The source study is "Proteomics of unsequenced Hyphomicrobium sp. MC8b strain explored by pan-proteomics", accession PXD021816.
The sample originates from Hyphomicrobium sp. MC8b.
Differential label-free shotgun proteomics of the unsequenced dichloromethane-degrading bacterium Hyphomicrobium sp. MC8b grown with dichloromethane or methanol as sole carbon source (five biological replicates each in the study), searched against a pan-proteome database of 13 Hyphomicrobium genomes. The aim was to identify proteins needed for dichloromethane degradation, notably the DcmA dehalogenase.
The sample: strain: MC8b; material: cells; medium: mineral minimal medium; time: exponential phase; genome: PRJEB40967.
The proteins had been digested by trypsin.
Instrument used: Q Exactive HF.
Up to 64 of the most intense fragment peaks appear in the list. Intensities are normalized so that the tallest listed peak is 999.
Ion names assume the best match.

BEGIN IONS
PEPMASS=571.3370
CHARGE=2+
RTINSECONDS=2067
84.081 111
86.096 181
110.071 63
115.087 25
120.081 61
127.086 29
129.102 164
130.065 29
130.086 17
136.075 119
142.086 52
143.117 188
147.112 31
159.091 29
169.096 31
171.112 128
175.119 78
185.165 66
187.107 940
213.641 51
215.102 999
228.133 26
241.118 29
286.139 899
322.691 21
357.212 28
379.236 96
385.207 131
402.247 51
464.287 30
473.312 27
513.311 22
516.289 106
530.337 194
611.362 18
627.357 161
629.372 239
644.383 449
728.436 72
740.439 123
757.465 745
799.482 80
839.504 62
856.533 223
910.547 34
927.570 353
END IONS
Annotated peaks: y1 = 147.112; y5 = 530.337; y6 = 644.383; y6 2+ = 322.691; y7 = 757.465; y7 2+ = 379.236; y8 = 856.533; y9 = 927.570; y9 2+ = 464.287; b2 = 215.102; b3 = 286.139; b4 = 385.207; y1-H2O = 129.102; y1-NH3 = 130.086; y5-NH3 = 513.311; y6-NH3 = 627.357; y7-NH3 = 740.439; y8-NH3 = 839.504; y9-NH3 = 910.547; a2 = 187.107; a4 = 357.212; internal VA-CO = 143.117; internal VA = 171.112; internal LN = 228.133; imm(K-NH3) = 84.081; imm(L/I) = 86.096
Ranking:
- DVAVLNGGLRK: 99%
Chemical formula: C49H88N16O15
Mass error: -1.8 ppm
Observed mass: 1140.659 Da
Stretches of unproven order: D1-V2, G7-R10